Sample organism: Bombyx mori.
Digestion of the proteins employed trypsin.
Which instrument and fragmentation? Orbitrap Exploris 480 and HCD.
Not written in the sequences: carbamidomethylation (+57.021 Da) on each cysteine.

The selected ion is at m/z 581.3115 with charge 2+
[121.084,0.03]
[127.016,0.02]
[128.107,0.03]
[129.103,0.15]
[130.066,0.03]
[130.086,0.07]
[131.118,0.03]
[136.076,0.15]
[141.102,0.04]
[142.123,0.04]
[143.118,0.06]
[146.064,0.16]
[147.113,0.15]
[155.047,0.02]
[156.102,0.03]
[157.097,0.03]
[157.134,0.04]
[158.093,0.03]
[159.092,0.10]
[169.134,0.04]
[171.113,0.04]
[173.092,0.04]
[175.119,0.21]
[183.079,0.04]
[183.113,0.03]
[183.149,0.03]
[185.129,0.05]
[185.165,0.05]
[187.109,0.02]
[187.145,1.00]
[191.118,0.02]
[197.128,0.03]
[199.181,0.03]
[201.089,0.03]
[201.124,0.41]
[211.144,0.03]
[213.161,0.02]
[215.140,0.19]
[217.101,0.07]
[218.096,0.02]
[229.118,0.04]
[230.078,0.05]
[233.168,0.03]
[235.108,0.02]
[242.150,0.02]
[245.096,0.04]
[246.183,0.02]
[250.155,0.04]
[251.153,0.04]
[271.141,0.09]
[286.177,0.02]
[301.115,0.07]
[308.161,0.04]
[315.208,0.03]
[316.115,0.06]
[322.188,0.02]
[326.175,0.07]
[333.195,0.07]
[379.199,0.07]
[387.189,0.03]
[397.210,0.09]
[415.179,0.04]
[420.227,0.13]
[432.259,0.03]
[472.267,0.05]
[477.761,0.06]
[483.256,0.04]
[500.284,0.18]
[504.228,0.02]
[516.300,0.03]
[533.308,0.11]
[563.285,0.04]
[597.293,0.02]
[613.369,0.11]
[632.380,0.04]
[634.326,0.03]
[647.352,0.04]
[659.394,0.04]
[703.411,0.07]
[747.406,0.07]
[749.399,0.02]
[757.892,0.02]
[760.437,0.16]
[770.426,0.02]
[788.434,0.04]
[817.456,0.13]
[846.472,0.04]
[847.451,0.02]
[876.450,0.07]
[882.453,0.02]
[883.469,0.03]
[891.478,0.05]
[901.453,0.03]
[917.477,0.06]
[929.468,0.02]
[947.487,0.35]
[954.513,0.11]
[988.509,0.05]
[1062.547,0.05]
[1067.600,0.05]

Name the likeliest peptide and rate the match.
TIAEDVLSWK, 0.99

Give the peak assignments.
y1-H2O = 129.103, y1-NH3 = 130.086, y1 = 147.113, immonium W = 159.092, a2 = 187.145, b2-H2O = 197.128, b2 = 215.140, b3 = 286.177, internal AED = 316.115, y2 = 333.195, b4-H2O = 397.210, y3 = 420.227, y4 = 533.308, y5 = 632.380, y6 = 747.406, y7 = 876.450, y8-H2O = 929.468, y8 = 947.487

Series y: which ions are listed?
y1, y2, y3, y4, y5, y6, y7 and y8.